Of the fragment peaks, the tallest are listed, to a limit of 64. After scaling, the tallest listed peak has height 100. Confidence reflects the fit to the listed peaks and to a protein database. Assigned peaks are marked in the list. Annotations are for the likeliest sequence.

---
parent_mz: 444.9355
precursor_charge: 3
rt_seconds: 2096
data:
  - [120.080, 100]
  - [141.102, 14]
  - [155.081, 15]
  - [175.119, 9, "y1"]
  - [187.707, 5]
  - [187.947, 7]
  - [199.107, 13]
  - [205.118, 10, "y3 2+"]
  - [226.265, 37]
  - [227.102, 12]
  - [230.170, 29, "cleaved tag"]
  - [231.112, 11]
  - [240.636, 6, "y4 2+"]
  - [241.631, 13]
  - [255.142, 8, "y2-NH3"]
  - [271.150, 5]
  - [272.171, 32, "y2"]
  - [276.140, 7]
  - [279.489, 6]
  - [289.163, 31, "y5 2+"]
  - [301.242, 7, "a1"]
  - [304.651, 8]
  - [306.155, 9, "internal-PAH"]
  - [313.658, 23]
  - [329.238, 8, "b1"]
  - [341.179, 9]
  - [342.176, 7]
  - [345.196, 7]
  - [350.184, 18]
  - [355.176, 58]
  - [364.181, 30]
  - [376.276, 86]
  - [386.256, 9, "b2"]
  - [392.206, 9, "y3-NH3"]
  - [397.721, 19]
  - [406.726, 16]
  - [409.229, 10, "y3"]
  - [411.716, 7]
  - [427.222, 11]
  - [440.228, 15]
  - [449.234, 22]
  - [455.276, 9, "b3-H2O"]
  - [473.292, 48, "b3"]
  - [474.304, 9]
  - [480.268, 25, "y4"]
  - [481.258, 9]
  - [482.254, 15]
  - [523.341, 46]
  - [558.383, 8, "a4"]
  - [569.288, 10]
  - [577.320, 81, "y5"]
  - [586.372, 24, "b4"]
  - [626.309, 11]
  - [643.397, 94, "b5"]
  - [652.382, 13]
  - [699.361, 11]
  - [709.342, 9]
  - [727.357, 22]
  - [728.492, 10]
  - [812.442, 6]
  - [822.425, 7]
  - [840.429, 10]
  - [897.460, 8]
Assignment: [+229.1629]-VGSLGLPAHPR
Match confidence: 99%
Other contenders: none found
Mods: a TMT 6/10/11-plex tag on the N-terminus | Chemical formula: C57[13C]4H102N17[15N]O15 | Mass error: -2.2 ppm | Bond coverage: 10 of 10 | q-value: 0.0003 | From protein: Golgin subfamily A member 3 (GOLGA3, Q08378) | Residues the ladder does not order: none

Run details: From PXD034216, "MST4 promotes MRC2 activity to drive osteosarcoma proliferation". The sample comes from Homo sapiens. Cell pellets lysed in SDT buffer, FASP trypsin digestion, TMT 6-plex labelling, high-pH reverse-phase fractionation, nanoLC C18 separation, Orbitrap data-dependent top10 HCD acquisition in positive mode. Sample details: strain: SaOS-2; material: osteosarcoma cells; tmt mix: MST4 overexpression and empty vector control, three replicates each. The sample was digested using trypsin. Instrument: Orbitrap Fusion (fragmentation by HCD).